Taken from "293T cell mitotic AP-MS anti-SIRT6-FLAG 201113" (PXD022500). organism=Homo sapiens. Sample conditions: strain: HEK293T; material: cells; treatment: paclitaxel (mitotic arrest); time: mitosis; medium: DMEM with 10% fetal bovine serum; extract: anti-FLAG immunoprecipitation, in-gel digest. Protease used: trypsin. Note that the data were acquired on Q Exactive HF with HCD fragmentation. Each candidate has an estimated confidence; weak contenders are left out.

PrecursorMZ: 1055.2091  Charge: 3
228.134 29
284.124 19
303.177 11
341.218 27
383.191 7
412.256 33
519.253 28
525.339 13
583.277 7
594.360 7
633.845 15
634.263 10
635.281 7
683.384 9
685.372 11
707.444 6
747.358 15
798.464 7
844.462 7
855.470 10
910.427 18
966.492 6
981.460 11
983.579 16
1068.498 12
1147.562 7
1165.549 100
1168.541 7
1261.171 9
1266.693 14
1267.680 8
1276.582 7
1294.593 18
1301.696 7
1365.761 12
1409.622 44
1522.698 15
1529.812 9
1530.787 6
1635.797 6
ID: (+57.02)-VALALC(+57.02)LGKPADVYLIDEPSAYLDSEQR (confidence 75%)
Peak assignments: b(2) (228.134), internal-PAD (284.124), y(2) (303.177), b(3) (341.218), internal-PADV (383.191), b(4) (412.256), y(4) (519.253), b(5) (525.339), y(10)^2+ (583.277), b(12)^2+ (633.845), b(13)^2+ (683.384), b(6) (685.372), y(6) (747.358), b(7) (798.464), b(8) (855.470), y(7) (910.427), y(8) (981.460), b(9) (983.579), y(9) (1068.498), y(10) (1165.549), b(12) (1266.693), y(11)-18 (1276.582), y(11) (1294.593), b(13) (1365.761), y(12) (1409.622), y(13) (1522.698), y(14) (1635.797)